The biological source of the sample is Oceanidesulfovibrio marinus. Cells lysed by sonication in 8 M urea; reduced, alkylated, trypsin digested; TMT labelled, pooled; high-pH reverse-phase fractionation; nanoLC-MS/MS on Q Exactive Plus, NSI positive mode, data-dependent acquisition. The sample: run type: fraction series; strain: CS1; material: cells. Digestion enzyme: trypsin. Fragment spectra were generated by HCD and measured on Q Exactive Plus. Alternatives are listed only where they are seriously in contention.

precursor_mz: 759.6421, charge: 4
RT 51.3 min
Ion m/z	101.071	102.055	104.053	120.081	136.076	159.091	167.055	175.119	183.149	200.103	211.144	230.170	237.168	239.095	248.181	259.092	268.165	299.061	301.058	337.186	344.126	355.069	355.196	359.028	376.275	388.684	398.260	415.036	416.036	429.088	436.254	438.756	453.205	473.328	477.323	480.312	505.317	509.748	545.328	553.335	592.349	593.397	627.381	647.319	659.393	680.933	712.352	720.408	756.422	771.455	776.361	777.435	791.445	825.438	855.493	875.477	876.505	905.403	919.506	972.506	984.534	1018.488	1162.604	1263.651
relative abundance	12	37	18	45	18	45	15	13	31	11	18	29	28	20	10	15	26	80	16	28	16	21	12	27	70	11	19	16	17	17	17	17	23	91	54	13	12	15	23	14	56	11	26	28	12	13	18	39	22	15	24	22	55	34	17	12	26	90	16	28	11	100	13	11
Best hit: [TMT6plex]-SSGGEEELPIGSVVMATGWQAQDTK[TMT6plex] (confidence 99%)
Elemental formula: C125[13C]8H213N31[15N]2O45S | Calculated mass: 3034.5323 Da | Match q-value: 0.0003
Peak assignments: 101.07 immonium Q; 102.06 immonium E; 104.05 immonium M; 159.09 immonium W; 230.17 intact tag; 268.17 PIG internal; 355.20 PIGS internal; 376.28 y1; 477.32 y2; 553.34 PIGSVV internal; 592.35 y3; 647.32 b5; 720.41 y4; 776.36 b6; 791.45 y5; 905.40 b7; 919.51 y6; 1018.49 b8; 1162.60 y8; 1263.65 y9